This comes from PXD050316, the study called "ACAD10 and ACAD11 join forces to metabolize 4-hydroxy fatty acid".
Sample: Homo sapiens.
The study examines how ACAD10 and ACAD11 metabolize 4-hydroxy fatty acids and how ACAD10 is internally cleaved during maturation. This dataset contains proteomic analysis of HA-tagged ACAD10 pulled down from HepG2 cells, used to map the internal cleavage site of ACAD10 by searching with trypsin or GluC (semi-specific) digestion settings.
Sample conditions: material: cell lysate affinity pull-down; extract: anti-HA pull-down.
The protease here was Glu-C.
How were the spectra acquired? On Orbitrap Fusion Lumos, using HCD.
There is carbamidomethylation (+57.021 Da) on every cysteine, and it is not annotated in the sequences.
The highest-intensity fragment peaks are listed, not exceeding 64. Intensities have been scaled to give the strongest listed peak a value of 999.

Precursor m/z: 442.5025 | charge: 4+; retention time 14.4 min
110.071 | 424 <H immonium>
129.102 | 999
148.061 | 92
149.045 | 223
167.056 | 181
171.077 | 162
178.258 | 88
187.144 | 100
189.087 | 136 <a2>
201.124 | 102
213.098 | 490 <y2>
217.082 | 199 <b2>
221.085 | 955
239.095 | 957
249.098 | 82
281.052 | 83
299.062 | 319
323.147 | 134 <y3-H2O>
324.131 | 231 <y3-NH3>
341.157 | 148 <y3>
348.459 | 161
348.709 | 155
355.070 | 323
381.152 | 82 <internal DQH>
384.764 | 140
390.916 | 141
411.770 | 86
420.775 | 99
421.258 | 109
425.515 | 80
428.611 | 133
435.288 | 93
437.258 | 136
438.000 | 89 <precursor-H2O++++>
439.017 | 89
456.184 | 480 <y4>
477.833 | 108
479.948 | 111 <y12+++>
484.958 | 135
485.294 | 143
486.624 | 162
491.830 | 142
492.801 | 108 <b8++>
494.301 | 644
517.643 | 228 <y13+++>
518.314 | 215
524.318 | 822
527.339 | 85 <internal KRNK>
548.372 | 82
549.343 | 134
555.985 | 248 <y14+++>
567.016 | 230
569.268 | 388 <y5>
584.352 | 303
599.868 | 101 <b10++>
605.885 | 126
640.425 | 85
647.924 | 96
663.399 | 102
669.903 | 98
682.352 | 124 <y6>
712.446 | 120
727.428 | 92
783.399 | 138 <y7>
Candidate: TDIKRNKKTLLDQHG (confidence 99%)
Precursor error: +0.6 ppm; Cleavages seen: 9 of 14; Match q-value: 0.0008; Species: Homo sapiens; Neutral mass: 1765.981 Da; Residues whose order the peaks leave open: K4-K8, H14-G15